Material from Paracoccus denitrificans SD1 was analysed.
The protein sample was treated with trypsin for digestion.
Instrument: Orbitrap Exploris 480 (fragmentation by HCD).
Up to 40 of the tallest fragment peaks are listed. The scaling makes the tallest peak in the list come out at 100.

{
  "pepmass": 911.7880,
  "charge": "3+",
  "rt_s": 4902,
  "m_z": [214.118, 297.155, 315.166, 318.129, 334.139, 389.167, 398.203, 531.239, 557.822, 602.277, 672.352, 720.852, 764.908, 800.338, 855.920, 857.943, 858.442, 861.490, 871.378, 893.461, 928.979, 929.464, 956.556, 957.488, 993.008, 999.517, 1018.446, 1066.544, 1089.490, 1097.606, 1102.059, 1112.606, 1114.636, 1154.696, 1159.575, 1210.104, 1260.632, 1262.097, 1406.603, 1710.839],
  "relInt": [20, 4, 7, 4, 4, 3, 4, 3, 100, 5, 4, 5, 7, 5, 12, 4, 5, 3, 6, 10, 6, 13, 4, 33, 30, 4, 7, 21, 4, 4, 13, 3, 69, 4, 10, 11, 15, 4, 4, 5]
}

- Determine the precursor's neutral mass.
  2732.342 Da [(m/z − 1.00728) × 3].

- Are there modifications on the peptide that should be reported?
  No, nothing to report.

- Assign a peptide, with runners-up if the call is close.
  NVTTDAFAGAAADEVADPRPYAELLR
Chance of being right: 0.99

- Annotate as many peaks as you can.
  214.118 -> b2 | 297.155 -> b3-H2O | 315.166 -> b3 | 318.129 -> internal TTD | 334.139 -> internal DAF | 389.167 -> internal TTDA | 398.203 -> b4-H2O | 531.239 -> b5 | 557.822 -> y9++ | 602.277 -> b6 | 764.908 -> y13++ | 857.943 -> y15++ | 858.442 -> y15++ 13C | 861.490 -> y7 | 893.461 -> y16++ | 928.979 -> y17++ | 957.488 -> y18++ | 993.008 -> y19++ | 1066.544 -> y20++ | 1097.606 -> y9-NH3 | 1102.059 -> y21++ | 1114.636 -> y9 | 1159.575 -> y22++ | 1210.104 -> y23++ | 1260.632 -> y24++

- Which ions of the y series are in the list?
  y7, y9, y13, y15, y16, y17, y18, y19, y20, y21, y22, y23 and y24.

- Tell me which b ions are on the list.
  b2, b3, b5 and b6.